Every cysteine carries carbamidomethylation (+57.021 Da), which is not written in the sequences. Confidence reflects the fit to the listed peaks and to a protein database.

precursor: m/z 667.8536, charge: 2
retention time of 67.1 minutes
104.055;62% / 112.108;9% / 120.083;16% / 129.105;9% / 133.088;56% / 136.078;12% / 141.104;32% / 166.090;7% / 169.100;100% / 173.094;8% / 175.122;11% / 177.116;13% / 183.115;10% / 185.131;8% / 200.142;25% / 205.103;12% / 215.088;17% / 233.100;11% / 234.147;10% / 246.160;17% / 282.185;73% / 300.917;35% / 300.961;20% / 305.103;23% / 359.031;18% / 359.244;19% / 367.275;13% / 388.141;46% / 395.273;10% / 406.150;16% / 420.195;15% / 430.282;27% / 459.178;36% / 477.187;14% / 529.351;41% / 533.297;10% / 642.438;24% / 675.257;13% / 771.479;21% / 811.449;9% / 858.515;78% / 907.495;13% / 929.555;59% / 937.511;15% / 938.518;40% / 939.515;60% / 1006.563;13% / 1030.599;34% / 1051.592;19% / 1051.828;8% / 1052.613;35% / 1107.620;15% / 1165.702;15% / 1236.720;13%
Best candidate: [+42.0106]-MMTASEIVALAR, near certain, 99%
Modifications: acetylation on the N-terminus | Calculated mass: 1333.6734 Da | Explained intensity: 44% | Backbone bonds with an ion: 10 of 11 | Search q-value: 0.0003
Fragment annotation: 104.055 -> imm(M), 173.094 -> internal-TA, 175.122 -> y1, 185.131 -> internal-AL, 205.103 -> internal-MT-CO, 215.088 -> internal-MT-H2O, 233.100 -> internal-MT, 246.160 -> y2, 305.103 -> b2, 359.244 -> y3, 388.141 -> b3-H2O, 406.150 -> b3, 430.282 -> y4, 459.178 -> b4-H2O, 477.187 -> b4, 529.351 -> y5, 642.438 -> y6, 675.257 -> b6-H2O, 771.479 -> y7, 858.515 -> y8, 929.555 -> y9, 1030.599 -> y10

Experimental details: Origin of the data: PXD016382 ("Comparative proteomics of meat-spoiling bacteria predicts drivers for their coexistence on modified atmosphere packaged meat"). The sample: material: bacterial cells; medium: meat simulation medium; time: exponential growth phase. Digest: trypsin. The spectra come from Q Exactive HF-X, and fragmentation was by HCD.